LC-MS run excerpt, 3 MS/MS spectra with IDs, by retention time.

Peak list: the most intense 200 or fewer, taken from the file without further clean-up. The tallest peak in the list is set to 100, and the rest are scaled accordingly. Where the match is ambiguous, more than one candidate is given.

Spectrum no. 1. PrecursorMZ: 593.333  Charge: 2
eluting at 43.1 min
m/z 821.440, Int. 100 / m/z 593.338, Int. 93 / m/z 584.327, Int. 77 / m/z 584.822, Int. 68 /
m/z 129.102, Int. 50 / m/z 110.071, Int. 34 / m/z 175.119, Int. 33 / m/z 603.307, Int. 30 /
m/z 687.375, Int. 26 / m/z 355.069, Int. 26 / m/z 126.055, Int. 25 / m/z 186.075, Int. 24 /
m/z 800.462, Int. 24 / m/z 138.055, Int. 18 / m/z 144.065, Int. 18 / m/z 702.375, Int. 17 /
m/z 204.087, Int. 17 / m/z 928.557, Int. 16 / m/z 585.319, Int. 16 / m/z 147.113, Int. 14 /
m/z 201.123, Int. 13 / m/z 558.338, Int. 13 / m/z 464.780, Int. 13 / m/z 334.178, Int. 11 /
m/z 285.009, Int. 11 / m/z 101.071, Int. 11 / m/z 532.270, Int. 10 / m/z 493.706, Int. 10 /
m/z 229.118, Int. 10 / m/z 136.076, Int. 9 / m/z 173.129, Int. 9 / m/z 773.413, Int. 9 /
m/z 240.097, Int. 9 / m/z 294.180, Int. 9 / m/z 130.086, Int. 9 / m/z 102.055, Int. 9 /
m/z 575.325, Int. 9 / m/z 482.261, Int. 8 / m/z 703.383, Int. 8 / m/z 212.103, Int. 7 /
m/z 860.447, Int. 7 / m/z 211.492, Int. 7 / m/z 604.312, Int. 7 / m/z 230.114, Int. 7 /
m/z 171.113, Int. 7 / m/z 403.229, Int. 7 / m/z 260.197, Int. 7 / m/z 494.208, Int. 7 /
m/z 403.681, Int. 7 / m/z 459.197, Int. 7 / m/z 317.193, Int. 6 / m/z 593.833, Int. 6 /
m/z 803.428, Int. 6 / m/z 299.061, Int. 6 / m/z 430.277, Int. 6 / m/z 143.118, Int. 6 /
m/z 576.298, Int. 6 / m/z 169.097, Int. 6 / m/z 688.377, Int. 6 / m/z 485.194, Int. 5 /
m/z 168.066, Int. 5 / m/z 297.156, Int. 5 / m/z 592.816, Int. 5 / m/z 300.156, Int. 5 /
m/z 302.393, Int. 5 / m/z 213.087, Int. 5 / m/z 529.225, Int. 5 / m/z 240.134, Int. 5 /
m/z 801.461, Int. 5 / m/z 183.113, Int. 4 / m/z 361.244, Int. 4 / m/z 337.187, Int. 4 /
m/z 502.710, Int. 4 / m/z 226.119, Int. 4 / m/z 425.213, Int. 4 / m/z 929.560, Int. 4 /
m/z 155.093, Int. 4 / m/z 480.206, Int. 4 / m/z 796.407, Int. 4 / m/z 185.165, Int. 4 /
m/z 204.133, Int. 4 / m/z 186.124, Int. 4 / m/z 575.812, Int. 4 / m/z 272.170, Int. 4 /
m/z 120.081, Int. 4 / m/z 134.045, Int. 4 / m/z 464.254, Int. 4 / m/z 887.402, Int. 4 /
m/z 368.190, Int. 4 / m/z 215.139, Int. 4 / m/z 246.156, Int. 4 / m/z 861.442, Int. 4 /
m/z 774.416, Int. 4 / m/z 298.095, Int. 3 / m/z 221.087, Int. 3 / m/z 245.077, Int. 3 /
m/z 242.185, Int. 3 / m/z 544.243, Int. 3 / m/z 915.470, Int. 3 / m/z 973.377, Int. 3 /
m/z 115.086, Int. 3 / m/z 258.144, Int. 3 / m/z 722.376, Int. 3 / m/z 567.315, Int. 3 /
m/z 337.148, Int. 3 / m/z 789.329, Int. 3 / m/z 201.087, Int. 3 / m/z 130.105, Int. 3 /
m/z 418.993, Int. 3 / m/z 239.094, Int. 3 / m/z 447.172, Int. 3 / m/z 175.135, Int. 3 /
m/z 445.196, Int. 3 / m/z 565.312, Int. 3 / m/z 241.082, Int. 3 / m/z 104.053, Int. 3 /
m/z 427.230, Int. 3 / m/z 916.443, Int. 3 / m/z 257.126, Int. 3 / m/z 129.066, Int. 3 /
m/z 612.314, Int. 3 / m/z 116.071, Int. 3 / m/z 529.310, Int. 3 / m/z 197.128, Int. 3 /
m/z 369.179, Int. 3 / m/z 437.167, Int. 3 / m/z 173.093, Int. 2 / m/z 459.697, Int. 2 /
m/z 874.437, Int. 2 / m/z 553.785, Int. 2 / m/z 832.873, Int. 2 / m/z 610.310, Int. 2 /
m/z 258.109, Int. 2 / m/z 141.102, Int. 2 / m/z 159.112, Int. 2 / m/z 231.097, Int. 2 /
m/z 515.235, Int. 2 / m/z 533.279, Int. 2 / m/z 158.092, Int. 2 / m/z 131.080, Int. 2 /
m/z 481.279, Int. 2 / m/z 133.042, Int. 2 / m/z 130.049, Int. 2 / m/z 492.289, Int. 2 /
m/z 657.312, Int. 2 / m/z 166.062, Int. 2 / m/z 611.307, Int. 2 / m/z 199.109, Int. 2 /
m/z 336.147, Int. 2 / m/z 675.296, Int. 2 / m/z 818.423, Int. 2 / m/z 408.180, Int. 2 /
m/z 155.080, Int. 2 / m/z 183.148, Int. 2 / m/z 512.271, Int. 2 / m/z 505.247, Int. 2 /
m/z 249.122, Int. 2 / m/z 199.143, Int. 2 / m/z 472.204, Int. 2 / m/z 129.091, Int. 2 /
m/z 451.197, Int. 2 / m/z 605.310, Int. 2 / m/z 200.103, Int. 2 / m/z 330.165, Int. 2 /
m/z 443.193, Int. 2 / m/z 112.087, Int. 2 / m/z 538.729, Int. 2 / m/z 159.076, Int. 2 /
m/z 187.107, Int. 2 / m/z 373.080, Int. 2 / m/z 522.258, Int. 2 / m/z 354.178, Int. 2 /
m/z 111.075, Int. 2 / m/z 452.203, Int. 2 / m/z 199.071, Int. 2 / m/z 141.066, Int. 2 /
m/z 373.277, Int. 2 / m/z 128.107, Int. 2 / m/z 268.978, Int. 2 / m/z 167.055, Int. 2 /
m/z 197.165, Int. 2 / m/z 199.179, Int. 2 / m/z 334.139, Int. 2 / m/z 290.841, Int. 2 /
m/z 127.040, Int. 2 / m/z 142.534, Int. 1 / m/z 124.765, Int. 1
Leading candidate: QEKLEQLAAR (99%)
Mods: none
Theoretical neutral mass: 1184.6513 Da
Share of listed intensity explained: 34%
Peaks accounted for: y1 = 175.119; y2 = 246.156; y3 = 317.193; y4 = 430.277; y5 = 558.338; y6 = 687.375; y7 = 800.462; y8 = 928.557; y8 2+ = 464.780; b2 = 258.109; y1-NH3 = 158.092; b2-H2O = 240.097; b2-NH3 = 241.082; b3-H2O = 368.190; b3-NH3 = 369.179; b4-H2O = 481.279; b4-NH3 = 482.261; a1 = 101.071; a2 = 230.114; prec-H2O 2+ = 584.327; prec 2+ = 593.338; imm E = 102.055; imm R-NH3 = 112.087; prec-H2O 2+ isotope = 584.822; prec-H2O 2+ 2nd isotope = 585.319; prec 2+ isotope = 593.833; y6 isotope = 688.377; y7 isotope = 801.461; y8 isotope = 929.560

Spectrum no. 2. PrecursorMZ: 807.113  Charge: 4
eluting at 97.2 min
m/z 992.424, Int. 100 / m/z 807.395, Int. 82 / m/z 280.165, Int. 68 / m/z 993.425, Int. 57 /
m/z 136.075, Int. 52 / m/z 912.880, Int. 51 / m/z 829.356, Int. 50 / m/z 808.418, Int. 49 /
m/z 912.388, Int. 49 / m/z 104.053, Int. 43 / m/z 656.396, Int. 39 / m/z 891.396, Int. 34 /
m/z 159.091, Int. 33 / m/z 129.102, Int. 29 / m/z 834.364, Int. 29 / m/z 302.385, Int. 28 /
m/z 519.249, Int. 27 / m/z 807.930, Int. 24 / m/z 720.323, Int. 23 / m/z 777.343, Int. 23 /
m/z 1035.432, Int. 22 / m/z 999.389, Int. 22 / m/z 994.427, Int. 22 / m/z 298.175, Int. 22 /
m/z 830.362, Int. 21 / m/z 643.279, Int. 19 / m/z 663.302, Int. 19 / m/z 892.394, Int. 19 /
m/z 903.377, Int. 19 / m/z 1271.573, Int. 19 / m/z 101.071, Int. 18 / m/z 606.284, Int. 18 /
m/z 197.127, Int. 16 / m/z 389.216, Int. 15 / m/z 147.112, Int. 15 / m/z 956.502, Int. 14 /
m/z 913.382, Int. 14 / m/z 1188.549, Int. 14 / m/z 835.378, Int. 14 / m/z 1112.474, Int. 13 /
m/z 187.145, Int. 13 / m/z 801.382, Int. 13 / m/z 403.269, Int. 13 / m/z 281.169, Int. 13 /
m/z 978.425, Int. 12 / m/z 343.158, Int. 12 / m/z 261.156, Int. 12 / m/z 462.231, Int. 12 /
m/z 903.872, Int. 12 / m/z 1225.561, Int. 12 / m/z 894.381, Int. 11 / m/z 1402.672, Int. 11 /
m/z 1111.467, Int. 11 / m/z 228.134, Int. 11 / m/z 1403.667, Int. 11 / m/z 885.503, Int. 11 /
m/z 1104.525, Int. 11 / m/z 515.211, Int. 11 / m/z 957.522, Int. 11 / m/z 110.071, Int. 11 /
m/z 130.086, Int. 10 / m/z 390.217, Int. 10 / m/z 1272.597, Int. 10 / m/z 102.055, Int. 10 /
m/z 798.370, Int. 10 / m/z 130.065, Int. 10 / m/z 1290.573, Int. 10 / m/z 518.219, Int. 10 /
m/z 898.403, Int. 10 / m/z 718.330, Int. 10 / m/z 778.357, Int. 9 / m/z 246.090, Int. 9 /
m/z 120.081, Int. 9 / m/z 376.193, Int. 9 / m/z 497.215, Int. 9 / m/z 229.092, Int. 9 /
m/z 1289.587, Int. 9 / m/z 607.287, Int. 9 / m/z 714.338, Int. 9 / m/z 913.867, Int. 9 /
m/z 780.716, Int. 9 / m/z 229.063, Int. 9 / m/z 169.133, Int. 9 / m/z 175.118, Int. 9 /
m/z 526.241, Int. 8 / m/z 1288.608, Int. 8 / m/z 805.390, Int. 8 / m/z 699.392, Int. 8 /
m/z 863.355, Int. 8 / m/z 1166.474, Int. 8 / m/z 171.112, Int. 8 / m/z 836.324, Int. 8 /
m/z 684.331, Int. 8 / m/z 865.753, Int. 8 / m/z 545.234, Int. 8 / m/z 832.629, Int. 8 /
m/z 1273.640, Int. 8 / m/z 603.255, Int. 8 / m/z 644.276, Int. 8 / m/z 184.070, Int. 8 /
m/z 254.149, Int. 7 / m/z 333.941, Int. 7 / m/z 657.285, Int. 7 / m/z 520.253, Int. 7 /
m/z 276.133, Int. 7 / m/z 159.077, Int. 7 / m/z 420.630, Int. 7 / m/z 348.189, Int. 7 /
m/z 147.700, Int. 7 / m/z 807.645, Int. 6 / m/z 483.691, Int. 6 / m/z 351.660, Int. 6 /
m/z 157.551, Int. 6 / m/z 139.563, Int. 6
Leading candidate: HFTEQWYPVTLPTGSGGSGGMGSGGGGGSGGGSGGK (99%)
Mods: none
Theoretical neutral mass: 3224.4218 Da
Share of listed intensity explained: 65%
Peaks accounted for: y1 = 147.112; y3 = 261.156; y4 = 348.189; y6 = 462.231; y7 = 519.249; y8 = 606.284; y9 = 663.302; y10 = 720.323; y11 = 777.343; y12 = 834.364; y13 = 891.396; y14 = 978.425; y15 = 1035.432; y15 2+ = 518.219; y16 = 1166.474; y25 2+ = 912.388; b4 = 515.211; b5 = 643.279; b6 = 829.356; b7 = 992.424; b8 2+ = 545.234; b9 = 1188.549; b10 = 1289.587; b11 = 1402.672; y1-H2O = 129.102; y1-NH3 = 130.086; y10-H2O 2+ = 351.660; y17-H2O 2+ = 603.255; y25-H2O 2+ = 903.377; b4-H2O = 497.215; b10-H2O = 1271.573; b10-NH3 = 1272.597; internal TG = 159.077; internal PV-CO = 169.133; internal PV = 197.127; internal GGGG = 229.092; internal GGM = 246.090; internal PVT-H2O = 280.165; internal PVT = 298.175; internal PTGS = 343.158; imm Q = 101.071; imm E = 102.055; imm M = 104.053; imm H = 110.071; imm F = 120.081; imm Y = 136.075; imm W = 159.091; internal PVT-H2O isotope = 281.169; y7 isotope = 520.253; y8 isotope = 607.287; b5 isotope = 644.276; y11 isotope = 778.357; b6 isotope = 830.362; y12 isotope = 835.378; y13 isotope = 892.394; y25-H2O 2+ isotope = 903.872; y25 2+ isotope = 912.880; y25 2+ 2nd isotope = 913.382; b7 isotope = 993.425; b7 2nd isotope = 994.427; b10 isotope = 1290.573; b11 isotope = 1403.667

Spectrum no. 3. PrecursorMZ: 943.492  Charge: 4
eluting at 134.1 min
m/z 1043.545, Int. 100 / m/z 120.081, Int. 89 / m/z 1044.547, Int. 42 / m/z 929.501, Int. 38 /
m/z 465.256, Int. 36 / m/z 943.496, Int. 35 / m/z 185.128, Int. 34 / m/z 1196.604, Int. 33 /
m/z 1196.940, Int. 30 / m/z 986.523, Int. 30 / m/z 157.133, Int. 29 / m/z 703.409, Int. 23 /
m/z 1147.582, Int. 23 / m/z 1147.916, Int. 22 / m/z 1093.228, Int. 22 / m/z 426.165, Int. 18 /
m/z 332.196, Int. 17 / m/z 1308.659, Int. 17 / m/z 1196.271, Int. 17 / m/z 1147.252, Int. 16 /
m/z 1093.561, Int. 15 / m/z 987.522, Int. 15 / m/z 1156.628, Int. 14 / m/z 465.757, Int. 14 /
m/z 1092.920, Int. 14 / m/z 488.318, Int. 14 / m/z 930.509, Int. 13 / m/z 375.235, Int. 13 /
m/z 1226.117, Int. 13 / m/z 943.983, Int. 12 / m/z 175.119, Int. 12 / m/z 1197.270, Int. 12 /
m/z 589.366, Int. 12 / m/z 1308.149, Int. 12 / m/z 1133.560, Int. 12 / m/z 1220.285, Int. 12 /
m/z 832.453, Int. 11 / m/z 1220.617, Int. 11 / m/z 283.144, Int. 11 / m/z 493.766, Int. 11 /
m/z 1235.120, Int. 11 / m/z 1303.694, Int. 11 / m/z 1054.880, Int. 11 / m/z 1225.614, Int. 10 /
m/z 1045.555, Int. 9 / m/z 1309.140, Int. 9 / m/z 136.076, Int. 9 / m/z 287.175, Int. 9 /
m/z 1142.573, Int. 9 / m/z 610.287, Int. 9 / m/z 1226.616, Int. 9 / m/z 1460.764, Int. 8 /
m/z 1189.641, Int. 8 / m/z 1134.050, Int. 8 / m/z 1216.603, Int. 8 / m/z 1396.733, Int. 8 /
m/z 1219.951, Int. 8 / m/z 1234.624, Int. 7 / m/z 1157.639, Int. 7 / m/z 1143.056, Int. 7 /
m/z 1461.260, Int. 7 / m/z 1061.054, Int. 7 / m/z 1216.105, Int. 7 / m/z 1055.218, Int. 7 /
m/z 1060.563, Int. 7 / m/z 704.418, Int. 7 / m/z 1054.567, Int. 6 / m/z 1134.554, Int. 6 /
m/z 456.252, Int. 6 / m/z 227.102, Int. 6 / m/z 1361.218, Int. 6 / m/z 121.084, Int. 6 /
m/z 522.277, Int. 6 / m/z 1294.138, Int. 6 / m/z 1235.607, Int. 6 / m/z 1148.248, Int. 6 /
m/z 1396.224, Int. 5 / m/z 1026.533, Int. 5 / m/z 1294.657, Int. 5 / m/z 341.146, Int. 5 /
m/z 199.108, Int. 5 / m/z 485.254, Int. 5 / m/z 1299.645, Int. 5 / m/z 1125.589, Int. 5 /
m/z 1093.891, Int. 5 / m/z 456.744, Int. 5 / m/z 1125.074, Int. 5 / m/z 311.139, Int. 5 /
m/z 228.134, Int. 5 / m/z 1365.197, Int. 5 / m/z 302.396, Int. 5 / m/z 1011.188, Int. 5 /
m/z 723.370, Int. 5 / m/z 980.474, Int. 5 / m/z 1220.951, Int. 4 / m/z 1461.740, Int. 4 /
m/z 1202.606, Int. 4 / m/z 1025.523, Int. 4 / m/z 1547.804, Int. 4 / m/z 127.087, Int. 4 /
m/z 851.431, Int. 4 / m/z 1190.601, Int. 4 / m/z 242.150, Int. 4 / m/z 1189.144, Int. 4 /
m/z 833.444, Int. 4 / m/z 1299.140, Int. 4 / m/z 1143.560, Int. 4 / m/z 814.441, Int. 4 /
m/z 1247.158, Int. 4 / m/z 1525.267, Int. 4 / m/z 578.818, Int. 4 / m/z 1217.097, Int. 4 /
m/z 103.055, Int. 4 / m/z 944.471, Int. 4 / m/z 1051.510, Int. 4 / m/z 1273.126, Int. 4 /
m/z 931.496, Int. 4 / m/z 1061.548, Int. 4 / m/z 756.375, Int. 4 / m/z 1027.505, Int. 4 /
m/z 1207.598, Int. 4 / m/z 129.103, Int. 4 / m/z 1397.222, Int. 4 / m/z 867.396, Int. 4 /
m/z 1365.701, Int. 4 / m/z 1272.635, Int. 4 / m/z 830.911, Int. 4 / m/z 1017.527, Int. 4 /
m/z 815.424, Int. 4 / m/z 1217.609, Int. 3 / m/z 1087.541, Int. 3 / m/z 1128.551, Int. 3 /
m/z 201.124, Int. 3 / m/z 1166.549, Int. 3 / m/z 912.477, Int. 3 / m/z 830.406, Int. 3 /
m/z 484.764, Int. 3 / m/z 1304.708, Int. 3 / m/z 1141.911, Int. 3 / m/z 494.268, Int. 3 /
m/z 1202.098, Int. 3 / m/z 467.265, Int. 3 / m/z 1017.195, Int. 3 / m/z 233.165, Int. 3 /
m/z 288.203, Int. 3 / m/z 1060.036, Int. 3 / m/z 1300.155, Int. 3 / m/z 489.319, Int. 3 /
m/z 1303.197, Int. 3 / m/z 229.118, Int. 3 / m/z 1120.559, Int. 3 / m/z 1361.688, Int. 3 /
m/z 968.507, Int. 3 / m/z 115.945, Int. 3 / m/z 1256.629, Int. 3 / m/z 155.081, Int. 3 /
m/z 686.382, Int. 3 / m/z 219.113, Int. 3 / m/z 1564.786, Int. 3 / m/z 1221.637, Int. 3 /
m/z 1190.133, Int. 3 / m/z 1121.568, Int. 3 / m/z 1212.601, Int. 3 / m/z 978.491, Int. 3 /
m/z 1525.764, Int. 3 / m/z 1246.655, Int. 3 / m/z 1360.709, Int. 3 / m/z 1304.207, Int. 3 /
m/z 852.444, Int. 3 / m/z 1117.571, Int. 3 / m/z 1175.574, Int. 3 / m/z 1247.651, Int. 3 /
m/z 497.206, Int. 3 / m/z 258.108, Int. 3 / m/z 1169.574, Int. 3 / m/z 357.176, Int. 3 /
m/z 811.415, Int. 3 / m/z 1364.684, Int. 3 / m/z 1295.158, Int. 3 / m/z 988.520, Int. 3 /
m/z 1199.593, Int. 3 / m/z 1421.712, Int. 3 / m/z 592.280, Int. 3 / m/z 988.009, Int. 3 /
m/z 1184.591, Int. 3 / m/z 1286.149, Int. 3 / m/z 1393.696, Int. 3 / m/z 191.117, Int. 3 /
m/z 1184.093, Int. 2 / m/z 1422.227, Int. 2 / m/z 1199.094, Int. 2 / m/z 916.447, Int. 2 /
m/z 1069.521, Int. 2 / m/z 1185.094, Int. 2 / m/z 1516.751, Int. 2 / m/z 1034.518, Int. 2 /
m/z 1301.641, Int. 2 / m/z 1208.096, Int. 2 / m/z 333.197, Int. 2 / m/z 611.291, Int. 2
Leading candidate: LAFYDLQEADLDKEFRLPTTTFIGGPENTLSLR (99%)
Mods: none
Theoretical neutral mass: 3769.9203 Da
Share of listed intensity explained: 80%
Peaks accounted for: y1 = 175.119; y2 = 288.203; y3 = 375.235; y4 = 488.318; y5 = 589.366; y6 = 703.409; y7 = 832.453; y8 = 929.501; y8 2+ = 465.256; y9 = 986.523; y9 2+ = 493.766; y10 = 1043.545; y10 2+ = 522.277; y11 = 1156.628; y11 2+ = 578.818; y12 = 1303.694; y19 2+ = 1060.563; y21 2+ = 1189.144; y22 2+ = 1246.655; y23 2+ = 1303.197; y24 2+ = 1360.709; y25 2+ = 1396.224; y26 2+ = 1460.764; y28 3+ = 1054.567; y30 3+ = 1147.252; y31 3+ = 1196.271; y32 3+ = 1219.951; b2 = 185.128; b3 = 332.196; b5 = 610.287; b6 = 723.370; b7 = 851.431; b8 = 980.474; b9 = 1051.510; b10 = 1166.549; b17 2+ = 1034.518; b19 2+ = 1133.560; b20 2+ = 1184.093; b21 2+ = 1234.624; b22 2+ = 1308.149; b23 2+ = 1364.684; b25 2+ = 1421.712; y6-NH3 = 686.382; y7-H2O = 814.441; y7-NH3 = 815.424; y8-NH3 = 912.477; y8-H2O 2+ = 456.252; y8-NH3 2+ = 456.744; y9-H2O = 968.507; y9-H2O 2+ = 484.764; y9-NH3 2+ = 485.254; y10-H2O = 1025.523; y10-NH3 = 1026.533; b5-H2O = 592.280; b20-NH3 2+ = 1175.574; b21-H2O 2+ = 1225.614; b22-H2O 2+ = 1299.140; b26-NH3 2+ = 1461.740; a2 = 157.133; prec 4+ = 943.496; internal GP-CO = 127.087; internal GP = 155.081; internal AF-CO = 191.117; internal PT = 199.108; internal LS = 201.124; internal AF = 219.113; internal PE = 227.102; internal IGG = 228.134; internal DL = 229.118; internal LQ = 242.150; internal QE = 258.108; internal FY-CO = 283.144; internal FY = 311.139; internal PEN = 341.146; internal DLQ = 357.176; internal FYD = 426.165; internal AFYD = 497.206; imm F = 120.081; imm Y = 136.076; imm F isotope = 121.084; b3 isotope = 333.197; y8 2+ isotope = 465.757; y4 isotope = 489.319; y9 2+ isotope = 494.268; b5 isotope = 611.291; y6 isotope = 704.418; y7 isotope = 833.444; b7 isotope = 852.444; y8 isotope = 930.509; y9 isotope = 987.522; y9 2nd isotope = 988.520; y10 isotope = 1044.547; y10 2nd isotope = 1045.555; y19 2+ isotope = 1061.054; y19 2+ 2nd isotope = 1061.548; b19 2+ isotope = 1134.050; b19 2+ 2nd isotope = 1134.554; y30 3+ isotope = 1147.582; y30 3+ 2nd isotope = 1147.916; y30 3+ 3rd isotope = 1148.248; y11 isotope = 1157.639; b20 2+ isotope = 1184.591; b20 2+ 2nd isotope = 1185.094; y21 2+ isotope = 1189.641; y21 2+ 2nd isotope = 1190.133; y31 3+ isotope = 1196.604; y31 3+ 2nd isotope = 1196.940; y31 3+ 3rd isotope = 1197.270; y32 3+ isotope = 1220.285; y32 3+ 2nd isotope = 1220.617; y32 3+ 3rd isotope = 1220.951; b21-H2O 2+ isotope = 1226.117; b21-H2O 2+ 2nd isotope = 1226.616; b21 2+ isotope = 1235.120; b21 2+ 2nd isotope = 1235.607; y22 2+ isotope = 1247.158; y22 2+ 2nd isotope = 1247.651; b22-H2O 2+ isotope = 1299.645; b22-H2O 2+ 2nd isotope = 1300.155; y12 isotope = 1304.708; b22 2+ isotope = 1308.659; b22 2+ 2nd isotope = 1309.140; y24 2+ isotope = 1361.218; b23 2+ isotope = 1365.197; b23 2+ 2nd isotope = 1365.701; y25 2+ isotope = 1396.733; y25 2+ 2nd isotope = 1397.222; b25 2+ isotope = 1422.227; y26 2+ isotope = 1461.260

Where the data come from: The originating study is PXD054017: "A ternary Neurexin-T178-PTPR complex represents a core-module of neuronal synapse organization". The study's record names Mus musculus and Rattus norvegicus. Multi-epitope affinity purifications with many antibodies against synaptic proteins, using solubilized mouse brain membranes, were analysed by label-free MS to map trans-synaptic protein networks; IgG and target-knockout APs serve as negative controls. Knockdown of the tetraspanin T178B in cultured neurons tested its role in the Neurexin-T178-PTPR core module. Experimental condition: material: brain membrane fraction; treatment: none (input membranes); method: Q Exactive HF-X, HCD top25. Digestion was done with trypsin. The fragments were produced by HCD.